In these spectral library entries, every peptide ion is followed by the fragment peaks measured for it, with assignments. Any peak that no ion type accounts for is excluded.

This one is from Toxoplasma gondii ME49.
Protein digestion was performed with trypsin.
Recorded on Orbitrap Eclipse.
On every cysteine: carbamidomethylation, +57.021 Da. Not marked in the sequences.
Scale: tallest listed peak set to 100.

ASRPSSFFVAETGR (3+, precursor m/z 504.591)
120.08	74 imm. F
143.12	4 int VA-CO
158.09	6 b3^2
171.11	6 int VA
173.09	4 int AE-CO
175.12	16 y1
185.09	3 int PS
201.09	5 int AE
207.11	30 int SF-CO
232.14	6 y2
235.11	9 int SF
315.18	7 b3
316.16	6 y3-NH3
333.19	28 y3
367.19	5 b7^2
440.72	7 b8^2
444.22	7 y4-H2O
462.23	35 y4
515.26	5 y5-H2O
516.24	3 y5-NH3
533.27	100 y5
568.29	5 b6-H2O
586.29	15 b6
632.34	46 y6
705.37	33 a7
733.36	67 b7
779.41	13 y7
852.44	39 a8
880.43	68 b8
979.49	7 b9
Posterior probability: 99%

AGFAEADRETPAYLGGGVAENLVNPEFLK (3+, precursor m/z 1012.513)
120.08	29 imm. F
129.10	14 y1-H2O
136.08	42 imm. Y
147.11	17 y1
169.10	17 int PA
201.09	9 int AE
227.10	16 int PE
260.20	16 y2
276.13	9 b3
315.13	13 int AEN
332.16	18 int PAY
341.15	11 int NPE
374.17	24 int PEF
407.27	22 y3
428.21	11 int AENL
488.22	14 int NPEF
608.79	15 b12^2
609.29	16 b12^2 M+1
633.36	100 y5
690.32	22 b13^2
730.38	10 y6-NH3
747.40	64 y6
832.39	11 b17^2
846.47	39 y7
947.43	11 b9
959.56	18 y8
1020.47	13 a10
1030.46	15 b10-H2O
1048.47	61 b10
1073.60	32 y9
1188.57	16 a12
1202.64	29 y10
1203.64	32 y10 M+1
1216.56	54 b12
1217.57	64 b12 M+1
1273.68	70 y11
1351.63	15 a13
1379.62	56 b13
1380.63	56 b13 M+1
1464.72	13 a14
1465.71	14 a14 M+1
1492.70	26 b14
1493.71	35 b14 M+1
1543.81	25 y15
1544.81	29 y15 M+1
1549.71	9 b15
Posterior probability: 99%